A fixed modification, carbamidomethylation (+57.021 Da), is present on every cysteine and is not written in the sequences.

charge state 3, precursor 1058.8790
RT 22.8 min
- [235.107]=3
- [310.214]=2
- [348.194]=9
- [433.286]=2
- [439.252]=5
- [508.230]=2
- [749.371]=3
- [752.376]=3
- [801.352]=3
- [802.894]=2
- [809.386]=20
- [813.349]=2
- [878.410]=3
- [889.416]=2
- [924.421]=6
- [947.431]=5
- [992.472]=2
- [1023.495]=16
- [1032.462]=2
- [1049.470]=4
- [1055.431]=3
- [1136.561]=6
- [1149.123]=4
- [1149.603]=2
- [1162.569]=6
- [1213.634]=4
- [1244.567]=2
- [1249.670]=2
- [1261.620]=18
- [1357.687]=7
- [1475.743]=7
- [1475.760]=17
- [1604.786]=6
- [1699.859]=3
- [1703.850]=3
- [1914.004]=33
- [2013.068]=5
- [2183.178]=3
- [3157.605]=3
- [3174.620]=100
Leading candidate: YAIICQENGLVPIVEPEILVDGPHDIDR
How sure: 0.99
Formula: C141H224N36O45S; Monoisotopic mass: 3173.6067 Da; Share of listed intensity explained: 84%; Order not shown by the fragments: Y1-A2, C5-Q6, P12-I13, P16-E17, P23-R28
Fragment annotation:
  235.107 b2
  310.214 internal LVP
  348.194 b3
  749.371 b6
  752.376 y6
  802.894 y14++
  809.386 y7
  878.410 b7
  924.421 y8
  1023.495 y9
  1032.462 b9-NH3
  1049.470 b9
  1136.561 y10
  1149.123 y21++
  1162.569 b10
  1213.634 y22++
  1249.670 y11
  1261.620 b11
  1357.687 y24++
  1475.743 y13
  1604.786 y14
  1699.859 b15
  1703.850 y15
  1914.004 y17
  2013.068 y18
  2183.178 y20
  3174.620 precursor

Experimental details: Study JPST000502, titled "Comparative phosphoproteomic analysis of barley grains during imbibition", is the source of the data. The sample: organism: Hordeum vulgare; strain: Golden Promise; material: embryo; extract: phosphopeptide enrichment (HAMMOC, titania). Proteins were subjected to digestion with trypsin. The mass spectrometer was TripleTOF 5600.